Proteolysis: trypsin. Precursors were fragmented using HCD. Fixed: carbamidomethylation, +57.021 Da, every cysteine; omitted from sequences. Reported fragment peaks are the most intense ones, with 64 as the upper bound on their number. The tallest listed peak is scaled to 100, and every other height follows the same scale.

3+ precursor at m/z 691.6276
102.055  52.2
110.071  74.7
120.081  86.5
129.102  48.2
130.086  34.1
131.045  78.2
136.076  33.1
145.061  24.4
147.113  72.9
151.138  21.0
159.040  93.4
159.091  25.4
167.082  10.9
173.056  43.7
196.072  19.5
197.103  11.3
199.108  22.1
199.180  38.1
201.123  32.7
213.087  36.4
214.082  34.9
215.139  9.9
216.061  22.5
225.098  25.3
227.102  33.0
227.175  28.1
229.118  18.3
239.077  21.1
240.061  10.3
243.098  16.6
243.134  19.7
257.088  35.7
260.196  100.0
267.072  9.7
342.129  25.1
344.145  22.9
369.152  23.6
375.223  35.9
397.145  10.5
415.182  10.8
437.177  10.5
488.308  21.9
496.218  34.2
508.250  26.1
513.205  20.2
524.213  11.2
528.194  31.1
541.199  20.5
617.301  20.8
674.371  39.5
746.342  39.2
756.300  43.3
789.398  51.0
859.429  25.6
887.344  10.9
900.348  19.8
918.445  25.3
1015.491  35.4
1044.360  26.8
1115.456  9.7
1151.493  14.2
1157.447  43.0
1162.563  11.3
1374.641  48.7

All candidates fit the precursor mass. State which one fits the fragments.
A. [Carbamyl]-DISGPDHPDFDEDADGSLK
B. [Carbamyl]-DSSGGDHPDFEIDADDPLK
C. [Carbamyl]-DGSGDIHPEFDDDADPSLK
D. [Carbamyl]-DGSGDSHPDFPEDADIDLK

[Carbamyl]-DGSGDSHPDFPEDADIDLK, choice D.

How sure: secure
Fragment annotation:
102.055 → imm E
110.071 → imm H
120.081 → imm F
129.102 → y1-H2O+
130.086 → y1-NH3+
131.045 → a1+
145.061 → int(GS)
147.113 → y1+
159.040 → b1+
173.056 → int(GD)
197.103 → int(SH-CO)
199.108 → int(PE-CO)
201.123 → int(DI-CO)
213.087 → int(PD)
216.061 → b2+
225.098 → int(SH)
227.102 → int(PE)
229.118 → int(DI)
260.196 → y2+
342.129 → int(PED)
344.145 → int(DID)
375.223 → y3+
397.145 → int(GDSH)
415.182 → int(DADI)
437.177 → int(DSHP)
488.308 → y4+
508.250 → y9++
528.194 → int(PEDAD)
674.371 → y6+
789.398 → y7+
918.445 → y8+
1015.491 → y9+
1162.563 → y10+
1374.641 → y12+